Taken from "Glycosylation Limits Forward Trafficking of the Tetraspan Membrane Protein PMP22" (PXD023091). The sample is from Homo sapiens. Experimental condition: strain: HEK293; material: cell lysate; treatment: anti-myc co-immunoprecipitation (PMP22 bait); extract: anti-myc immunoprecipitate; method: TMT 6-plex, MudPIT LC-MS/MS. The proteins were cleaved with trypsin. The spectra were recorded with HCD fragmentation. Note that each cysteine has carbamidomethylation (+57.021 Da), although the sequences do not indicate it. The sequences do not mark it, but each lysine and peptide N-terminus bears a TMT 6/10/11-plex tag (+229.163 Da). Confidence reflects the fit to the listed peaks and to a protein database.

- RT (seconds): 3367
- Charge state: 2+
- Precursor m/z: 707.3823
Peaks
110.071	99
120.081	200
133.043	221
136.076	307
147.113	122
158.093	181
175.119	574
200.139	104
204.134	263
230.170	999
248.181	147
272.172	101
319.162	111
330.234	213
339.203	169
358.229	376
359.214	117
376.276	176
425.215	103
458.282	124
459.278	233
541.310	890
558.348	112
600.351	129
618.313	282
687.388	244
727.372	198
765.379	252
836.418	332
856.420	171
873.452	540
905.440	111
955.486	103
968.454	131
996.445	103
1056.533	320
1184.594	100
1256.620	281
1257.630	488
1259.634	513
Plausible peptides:
1. QTVEADVN[Ammonia-loss]GLR - likely, 70%
Neutral mass: 1412.750 Da
Peak annotations: y1-NH3 at 158.093, y1 at 175.119, cleaved tag at 230.170, a1 at 330.234, b1 at 358.229, y4-NH3 at 425.215, b2 at 459.278, y5 at 541.310, b3 at 558.348, b4 at 687.388, y7 at 727.372, y8 at 856.420, b6 at 873.452, y9 at 955.486, y10 at 1056.533